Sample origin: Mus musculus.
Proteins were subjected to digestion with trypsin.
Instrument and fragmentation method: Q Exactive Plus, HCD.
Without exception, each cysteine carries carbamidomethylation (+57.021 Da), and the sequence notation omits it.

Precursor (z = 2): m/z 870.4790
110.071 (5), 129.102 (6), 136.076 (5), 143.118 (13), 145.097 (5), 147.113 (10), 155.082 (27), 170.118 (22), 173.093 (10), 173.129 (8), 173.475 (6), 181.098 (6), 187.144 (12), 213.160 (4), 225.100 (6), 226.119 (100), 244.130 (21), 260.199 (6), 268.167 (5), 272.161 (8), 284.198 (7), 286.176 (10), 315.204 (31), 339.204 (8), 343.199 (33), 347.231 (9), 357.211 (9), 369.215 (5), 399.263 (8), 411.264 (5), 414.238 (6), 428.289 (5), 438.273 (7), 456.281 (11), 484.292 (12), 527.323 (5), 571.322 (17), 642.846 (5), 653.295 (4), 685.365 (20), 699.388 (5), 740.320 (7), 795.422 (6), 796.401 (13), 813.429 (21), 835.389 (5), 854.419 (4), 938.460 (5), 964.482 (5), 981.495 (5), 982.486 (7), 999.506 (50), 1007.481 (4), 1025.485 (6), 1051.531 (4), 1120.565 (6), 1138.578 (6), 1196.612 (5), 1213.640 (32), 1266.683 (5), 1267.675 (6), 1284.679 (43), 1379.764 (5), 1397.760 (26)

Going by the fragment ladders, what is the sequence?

The precursor m/z of 870.4790 at charge 2+ translates to a neutral mass of 1738.943 Da.

y series | from C-terminus | start H2O + H+ (19.018):
y1 147.113: +128.095 = K
y2 260.199: +113.086 = L/I
y3 347.231: +87.032 = S
y4 484.292: +137.061 = H
y5 571.322: +87.030 = S
y6 685.365: +114.043 = N
y7 813.429: +128.064 = Q
y8 999.506: +186.077 = W
y 1213.640: +214.134 = a gap, perhaps L/I + T
y 1284.679: +71.039 = A
y 1397.760: +113.081 = L/I
Delta (MH+ - last y): 342.19 = a gap, perhaps R + W

b series from the N-terminal end, starting value H+ (1.007):
b2 173.093: +172.086 = a gap, perhaps A + T
b3 244.130: +71.037 = A
b4 343.199: +99.069 = V
b5 456.281: +113.082 = L/I
b6 527.323: +71.042 = A

The steps fix <gap 172.086>AVLA<gap 214.134>WQNSHSLK, where a mass stands for residues that they leave open. L = Leu or Ile.

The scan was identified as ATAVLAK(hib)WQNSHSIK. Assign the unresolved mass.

172.086 = AT (calculated 172.085)
214.134 = K(hib) (calculated 214.132)
Peptide mass: 1738.937 Da (calculated).

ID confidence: 0.90
Explained peaks:
| m/z | ion |
|---|---|
| 110.071 | imm. H |
| 129.102 | y1-H2O |
| 145.097 | a2 |
| 147.113 | y1 |
| 155.082 | b2-H2O |
| 173.093 | b2 |
| 213.160 | internal-VL |
| 225.100 | internal-SH |
| 226.119 | b3-H2O |
| 244.130 | b3 |
| 260.199 | y2 |
| 272.161 | internal-TAV |
| 284.198 | internal-AVL |
| 286.176 | internal-AK(hib) |
| 315.204 | a4 |
| 343.199 | b4 |
| 347.231 | y3 |
| 399.263 | internal-LAK(hib) |
| 428.289 | a5 |
| 438.273 | b5-H2O |
| 456.281 | b5 |
| 484.292 | y4 |
| 527.323 | b6 |
| 571.322 | y5 |
| 642.846 | y10^2 |
| 685.365 | y6 |
| 699.388 | y11^2 |
| 795.422 | y7-H2O |
| 796.401 | y7-NH3 |
| 813.429 | y7 |
| 981.495 | y8-H2O |
| 982.486 | y8-NH3 |
| 999.506 | y8 |
| 1196.612 | y9-NH3 |
| 1213.640 | y9 |
| 1284.679 | y10 |
| 1379.764 | y11-H2O |
| 1397.760 | y11 |